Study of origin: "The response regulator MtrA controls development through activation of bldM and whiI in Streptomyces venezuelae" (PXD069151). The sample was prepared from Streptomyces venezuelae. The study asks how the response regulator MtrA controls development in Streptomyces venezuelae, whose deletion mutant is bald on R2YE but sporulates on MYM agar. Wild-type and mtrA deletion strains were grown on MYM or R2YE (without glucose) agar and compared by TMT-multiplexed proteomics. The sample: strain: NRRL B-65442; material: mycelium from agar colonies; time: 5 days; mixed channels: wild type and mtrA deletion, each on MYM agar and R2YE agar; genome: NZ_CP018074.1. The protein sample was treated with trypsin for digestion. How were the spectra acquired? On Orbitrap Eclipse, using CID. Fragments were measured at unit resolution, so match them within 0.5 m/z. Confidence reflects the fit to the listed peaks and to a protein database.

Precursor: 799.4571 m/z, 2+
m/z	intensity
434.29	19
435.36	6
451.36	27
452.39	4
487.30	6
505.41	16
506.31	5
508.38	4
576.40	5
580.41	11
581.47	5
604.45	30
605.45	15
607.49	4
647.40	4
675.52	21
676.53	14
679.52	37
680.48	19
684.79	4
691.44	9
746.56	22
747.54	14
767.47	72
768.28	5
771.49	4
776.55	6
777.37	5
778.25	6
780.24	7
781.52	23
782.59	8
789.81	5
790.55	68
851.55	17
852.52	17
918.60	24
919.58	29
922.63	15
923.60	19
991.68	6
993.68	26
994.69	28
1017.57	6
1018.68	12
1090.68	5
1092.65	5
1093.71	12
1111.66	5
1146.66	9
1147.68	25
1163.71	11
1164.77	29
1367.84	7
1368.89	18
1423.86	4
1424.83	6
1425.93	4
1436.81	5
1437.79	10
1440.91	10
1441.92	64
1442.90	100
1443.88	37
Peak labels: 434.29 (b1), 435.36 (b1 iso1), 451.36 (y1), 452.39 (y1 iso1), 487.30 (b2-H2O), 505.41 (b2), 506.31 (b2 iso1), 576.40 (a3), 580.41 (y2), 581.47 (y2 iso1), 604.45 (b3), 605.45 (b3 iso1), 647.40 (a4), 675.52 (b4), 679.52 (y3), 680.48 (y3 iso1), 746.56 (b5), 747.54 (b5 iso1), 776.55 (y4-H2O), 851.55 (y5), 918.60 (b7), 922.63 (y6), 993.68 (y7), 1017.57 (b8), 1092.65 (y8), 1146.66 (b9), 1163.71 (y9)
Best candidate: [+304.2071]-EAVAAGDVEK[+304.2071] selected as M+1
Probability correct: 80%
Alternatives: [+304.2071]-EAVAAGDTQK[+304.2071], probability 10%
Different peptides fit this precursor.
Neutral mass: 1596.900 Da (M+1 peak)